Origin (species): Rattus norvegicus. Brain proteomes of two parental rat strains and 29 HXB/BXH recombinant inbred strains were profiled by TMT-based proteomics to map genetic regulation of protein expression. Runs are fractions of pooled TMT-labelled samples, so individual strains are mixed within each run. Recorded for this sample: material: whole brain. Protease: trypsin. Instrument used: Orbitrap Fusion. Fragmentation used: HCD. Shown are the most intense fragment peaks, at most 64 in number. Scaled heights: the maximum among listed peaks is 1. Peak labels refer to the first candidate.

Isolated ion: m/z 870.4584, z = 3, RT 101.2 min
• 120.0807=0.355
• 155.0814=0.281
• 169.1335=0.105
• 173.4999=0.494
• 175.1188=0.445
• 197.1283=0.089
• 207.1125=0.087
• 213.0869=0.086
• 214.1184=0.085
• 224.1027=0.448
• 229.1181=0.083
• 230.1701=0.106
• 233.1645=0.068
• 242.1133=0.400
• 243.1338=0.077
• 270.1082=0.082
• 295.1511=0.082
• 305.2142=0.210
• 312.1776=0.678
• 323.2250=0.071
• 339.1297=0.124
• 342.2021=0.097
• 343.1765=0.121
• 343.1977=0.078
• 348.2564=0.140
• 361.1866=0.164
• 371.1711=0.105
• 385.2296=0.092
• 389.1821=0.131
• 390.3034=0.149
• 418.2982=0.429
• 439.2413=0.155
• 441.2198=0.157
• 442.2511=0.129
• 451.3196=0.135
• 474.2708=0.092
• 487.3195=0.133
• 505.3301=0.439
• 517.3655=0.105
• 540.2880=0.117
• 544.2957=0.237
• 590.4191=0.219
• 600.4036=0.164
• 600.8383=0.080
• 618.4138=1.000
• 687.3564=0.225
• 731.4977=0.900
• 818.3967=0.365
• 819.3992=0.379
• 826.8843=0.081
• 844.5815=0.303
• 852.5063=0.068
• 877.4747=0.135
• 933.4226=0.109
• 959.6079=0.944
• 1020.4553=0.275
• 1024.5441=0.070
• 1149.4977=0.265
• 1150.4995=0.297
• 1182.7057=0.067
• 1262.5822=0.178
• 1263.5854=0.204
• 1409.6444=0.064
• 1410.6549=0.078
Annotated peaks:
m/z 175.1188: y1 +R
m/z 312.1776: y2 +H
m/z 441.2198: y3 +E
m/z 540.2880: y4 +V
m/z 687.3564: y5 +F
m/z 818.3967: y6 +M
m/z 933.4226: y7 +D
m/z 1020.4553: y8 +S
m/z 1149.4977: y9 +E
m/z 1262.5822: y10 +L
m/z 1409.6444: y11 +F
m/z 418.2982: b1 +[+304.2071]-I
m/z 505.3301: b2 +S
m/z 618.4138: b3 +L
m/z 731.4977: b4 +L
m/z 844.5815: b5 +L
m/z 959.6079: b6 +D
m/z 295.1511: y2-NH3
m/z 487.3195: b2-H2O
m/z 600.4036: b3-H2O
m/z 1182.7057: b9-H2O
m/z 390.3034: a1
m/z 590.4191: a3
m/z 155.0814: PG internal
m/z 213.0869: DP internal
m/z 224.1027: PGS-H2O internal
m/z 229.1181: LD internal
m/z 242.1133: PGS internal
m/z 243.1338: LE internal
m/z 270.1082: DPG internal
m/z 342.2021: LLD internal
m/z 389.1821: PGSF internal
m/z 120.0807: imm(F)
m/z 305.2142: tag ion
m/z 819.3992: y6+i
m/z 1150.4995: y9+i
m/z 1263.5854: y10+i
m/z 1410.6549: y11+i
Best hit: [+304.2071]-ISLLLDPGSFLESDMFVEHR
Probability correct: 0.99
Molecular formula: C112[13C]7H186N26[15N]2O35S | Error: +0.1 ppm | Bonds covered: 17 of 19 | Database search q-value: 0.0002 | Measured neutral mass: 2608.353 Da | Order not shown by the fragments: P7-S9